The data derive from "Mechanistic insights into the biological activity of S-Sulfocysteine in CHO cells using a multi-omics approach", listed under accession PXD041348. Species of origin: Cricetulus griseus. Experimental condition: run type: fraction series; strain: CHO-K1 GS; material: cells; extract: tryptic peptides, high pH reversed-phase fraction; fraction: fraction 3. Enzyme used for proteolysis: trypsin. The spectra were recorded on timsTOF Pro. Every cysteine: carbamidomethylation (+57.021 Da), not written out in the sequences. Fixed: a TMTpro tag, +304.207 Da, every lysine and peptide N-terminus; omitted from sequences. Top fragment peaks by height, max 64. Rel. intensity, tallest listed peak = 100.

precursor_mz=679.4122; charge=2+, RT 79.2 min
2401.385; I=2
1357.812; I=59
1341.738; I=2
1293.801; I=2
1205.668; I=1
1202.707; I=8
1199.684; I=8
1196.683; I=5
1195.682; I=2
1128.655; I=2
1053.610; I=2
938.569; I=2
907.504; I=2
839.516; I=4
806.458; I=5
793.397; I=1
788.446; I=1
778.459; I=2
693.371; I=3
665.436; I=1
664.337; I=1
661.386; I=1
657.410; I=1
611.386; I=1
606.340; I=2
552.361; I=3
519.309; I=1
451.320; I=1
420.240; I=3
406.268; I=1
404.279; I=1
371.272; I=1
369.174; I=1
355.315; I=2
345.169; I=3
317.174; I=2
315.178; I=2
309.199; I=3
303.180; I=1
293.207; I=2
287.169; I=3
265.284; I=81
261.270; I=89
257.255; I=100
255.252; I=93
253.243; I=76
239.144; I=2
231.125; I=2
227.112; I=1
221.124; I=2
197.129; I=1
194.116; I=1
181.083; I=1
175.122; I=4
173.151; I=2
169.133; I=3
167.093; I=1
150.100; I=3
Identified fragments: y(1) = 451.320, y(2) = 552.361, y(5) = 839.516, y(6) = 938.569, b(1) = 420.240, b(2) = 519.309, b(3) = 606.340, b(4) = 693.371, b(5) = 806.458, b(6) = 907.504, b(5)-H2O = 788.446, a(5) = 778.459, parent = 1357.812
Shortlist:
1) DVSSLTK 90%
Mods: only the fixed ones
Explained intensity: 15%
Bond coverage: 6 of 6
Observed mass: 1356.810 Da